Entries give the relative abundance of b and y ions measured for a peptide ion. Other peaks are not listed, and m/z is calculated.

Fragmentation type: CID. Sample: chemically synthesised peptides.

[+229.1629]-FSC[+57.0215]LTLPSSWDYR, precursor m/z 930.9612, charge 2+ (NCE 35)
(1686.803, 5.0) (b12)
(1523.740, 84.0) (b11)
(1484.684, 21.0) (y12)
(1408.713, 3.0) (b10)
(1397.652, 8.0) (y11)
(1237.621, 10.0) (y10)
(1222.634, 5.0) (b9)
(1135.602, 5.0) (b8)
(1124.537, 29.0) (y9)
(1048.570, 2.0) (b7)
(1023.489, 20.0) (y8)
(951.517, 70.0) (b6)
(910.405, 100.0) (y7)
(838.433, 73.0) (b5)
(813.353, 5.0) (y6)
(737.385, 30.0) (b4)
(726.321, 5.0) (y5)
(639.289, 3.0) (y4)
(624.301, 25.0) (b3)
(464.271, 9.0) (b2)
(453.209, 4.0) (y3)
(377.239, 14.0) (b1)
(338.182, 93.0) (y2)

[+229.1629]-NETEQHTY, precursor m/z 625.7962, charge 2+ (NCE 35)
(968.464, 12.0) (b6)
(831.405, 55.0) (b5)
(778.337, 3.0) (y6)
(703.346, 31.0) (b4)
(574.303, 5.0) (b3)
(548.246, 7.0) (y4)
(535.259, 100.0) (b7++)
(484.735, 45.0) (b6++)
(473.256, 7.0) (b2)
(454.193, 1.0) (y7++)
(420.188, 8.0) (y3)
(344.213, 2.0) (b1)
(283.129, 7.0) (y2)

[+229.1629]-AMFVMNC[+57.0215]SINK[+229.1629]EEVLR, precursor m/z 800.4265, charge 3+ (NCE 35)
(1721.888, 3.2) (y12)
(1590.847, 3.2) (y11)
(1476.804, 3.2) (y10)
(1397.658, 4.8) (b10)
(1316.774, 6.3) (y9)
(1283.615, 4.8) (b9)
(1229.741, 4.8) (y8)
(1170.531, 11.1) (b8)
(1116.657, 14.3) (y7)
(1113.080, 63.5) (b15++)
(1083.499, 7.9) (b7)
(1056.538, 61.9) (b14++)
(1050.036, 63.5) (y15++)
(1007.004, 100.0) (b13++)
(1002.615, 7.9) (y6)
(984.516, 52.4) (y14++)
(942.483, 76.2) (b12++)
(923.468, 19.0) (b6)
(861.447, 34.9) (y12++)
(809.425, 27.0) (b5)
(738.906, 20.6) (y10++)
(678.385, 60.3) (b4)
(658.890, 20.6) (y9++)
(645.357, 14.3) (y5)
(615.374, 11.1) (y8++)
(579.316, 41.3) (b3)
(558.832, 7.9) (y7++)
(516.314, 33.3) (y4)
(501.811, 6.3) (y6++)
(432.248, 23.8) (b2)
(387.271, 23.8) (y3)
(301.207, 22.2) (b1)
(288.203, 3.2) (y2)

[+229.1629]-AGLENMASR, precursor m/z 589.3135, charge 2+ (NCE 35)
(1003.508, 55.0) (b8)
(916.476, 70.0) (b7)
(877.420, 74.0) (y8)
(845.439, 49.0) (b6)
(820.398, 15.0) (y7)
(714.398, 100.0) (b5)
(707.314, 23.0) (y6)
(600.355, 63.0) (b4)
(578.271, 69.0) (y5)
(471.313, 38.0) (b3)
(464.229, 11.0) (y4)
(410.703, 2.0) (y7++)
(358.229, 24.0) (b2)
(333.188, 9.0) (y3)
(301.207, 30.0) (b1)
(262.151, 5.0) (y2)
(175.119, 14.0) (y1)

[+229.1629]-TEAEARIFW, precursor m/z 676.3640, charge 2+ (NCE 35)
(1147.631, 2.0) (b8)
(1021.510, 15.0) (y8)
(1000.562, 3.0) (b7)
(892.468, 29.0) (y7)
(887.478, 2.0) (b6)
(821.430, 6.0) (y6)
(731.377, 9.0) (b5)
(692.388, 99.0) (y5)
(660.340, 100.0) (b4)
(621.351, 3.0) (y4)
(574.319, 55.0) (b8++)
(531.298, 17.0) (b3)
(500.785, 16.0) (b7++)
(465.250, 1.0) (y3)
(460.260, 28.0) (b2)
(444.243, 55.0) (b6++)
(352.166, 12.0) (y2)
(331.218, 9.0) (b1)
(205.097, 2.0) (y1)

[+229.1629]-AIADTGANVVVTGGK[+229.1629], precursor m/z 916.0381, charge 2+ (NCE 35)
(1530.869, 16.0) (y14)
(1455.800, 4.0) (b14)
(1417.785, 29.0) (y13)
(1398.779, 3.0) (b13)
(1346.748, 21.0) (y12)
(1341.758, 12.0) (b12)
(1240.710, 34.0) (b11)
(1231.721, 90.0) (y11)
(1141.641, 39.0) (b10)
(1130.673, 23.0) (y10)
(1073.652, 7.0) (y9)
(1042.573, 37.0) (b9)
(1002.615, 18.0) (y8)
(943.505, 22.0) (b8)
(888.572, 12.0) (y7)
(829.462, 17.0) (b7)
(789.503, 40.0) (y6)
(758.425, 11.0) (b6)
(701.403, 14.0) (b5)
(690.435, 47.0) (y5)
(673.878, 2.0) (y12++)
(600.355, 100.0) (b4)
(591.366, 53.0) (y4)
(490.319, 25.0) (y3)
(485.328, 17.0) (b3)
(433.297, 7.0) (y2)
(414.291, 21.0) (b2)
(376.276, 5.0) (y1)
(301.207, 13.0) (b1)

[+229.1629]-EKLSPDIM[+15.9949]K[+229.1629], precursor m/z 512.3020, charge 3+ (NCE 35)
(899.504, 2.0) (b6)
(848.475, 5.0) (y5)
(751.422, 2.0) (y4)
(687.424, 29.0) (b4)
(636.395, 4.0) (y3)
(600.392, 5.0) (b3)
(580.315, 7.0) (b8++)
(524.799, 6.0) (y7++)
(523.311, 19.0) (y2)
(487.308, 6.0) (b2)
(468.257, 8.0) (y6++)
(450.255, 5.0) (b6++)
(424.741, 100.0) (y5++)
(392.742, 2.0) (b5++)
(376.276, 11.0) (y1)
(344.216, 5.0) (b4++)
(318.701, 10.0) (y3++)
(262.159, 2.0) (y2++)

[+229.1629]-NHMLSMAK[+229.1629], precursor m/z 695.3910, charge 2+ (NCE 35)
(1046.569, 42.4) (y7)
(1014.506, 18.8) (b7)
(943.469, 16.5) (b6)
(909.510, 63.5) (y6)
(812.429, 16.5) (b5)
(778.469, 89.4) (y5)
(725.397, 41.2) (b4)
(665.385, 100.0) (y4)
(612.313, 65.9) (b3)
(578.353, 29.4) (y3)
(523.788, 5.9) (y7++)
(481.272, 49.4) (b2)
(455.259, 1.2) (y6++)
(447.313, 32.9) (y2)
(376.276, 32.9) (y1)
(344.213, 38.8) (b1)

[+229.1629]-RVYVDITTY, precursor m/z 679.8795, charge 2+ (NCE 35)
(1177.678, 2.0) (b8)
(1076.630, 11.0) (b7)
(975.582, 14.0) (b6)
(862.498, 14.0) (b5)
(747.471, 4.0) (b4)
(648.403, 6.0) (b3)
(589.343, 51.0) (b8++)
(538.819, 28.0) (b7++)
(497.261, 2.0) (y4)
(488.295, 15.0) (b6++)
(485.340, 1.0) (b2)
(431.753, 100.0) (b5++)
(386.271, 2.0) (b1)
(384.177, 2.0) (y3)
(374.239, 3.0) (b4++)
(283.129, 6.0) (y2)

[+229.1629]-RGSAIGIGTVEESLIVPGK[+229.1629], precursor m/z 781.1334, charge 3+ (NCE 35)
(983.562, 3.0) (b18++)
(955.051, 2.0) (b17++)
(942.619, 3.0) (y7)
(906.525, 100.0) (b16++)
(884.552, 2.0) (b7)
(856.991, 71.0) (b15++)
(855.586, 2.0) (y6)
(800.449, 32.0) (b14++)
(771.467, 1.0) (b6)
(743.907, 13.0) (b13++)
(742.502, 14.0) (y5)
(729.424, 2.0) (y12++)
(714.446, 3.0) (b5)
(700.391, 11.0) (b12++)
(650.390, 2.0) (y10++)
(635.869, 4.0) (b11++)
(629.418, 21.0) (y4)
(601.362, 2.0) (b4)
(571.348, 2.0) (b10++)
(530.325, 54.0) (b3)
(521.814, 1.0) (b9++)
(433.297, 3.0) (y2)
(376.276, 9.0) (y1)
(265.666, 2.0) (b3++)

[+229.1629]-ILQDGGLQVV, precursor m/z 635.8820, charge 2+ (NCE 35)
(1054.609, 100.0) (b8)
(928.510, 14.3) (y9)
(926.551, 42.9) (b7)
(813.467, 42.9) (b6)
(584.397, 14.3) (b3)
(217.155, 14.3) (y2)

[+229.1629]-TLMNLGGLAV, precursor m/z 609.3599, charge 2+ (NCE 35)
(1029.596, 75.0) (b8)
(916.512, 100.0) (b7)
(802.469, 25.0) (b5)
(189.123, 12.5) (y2)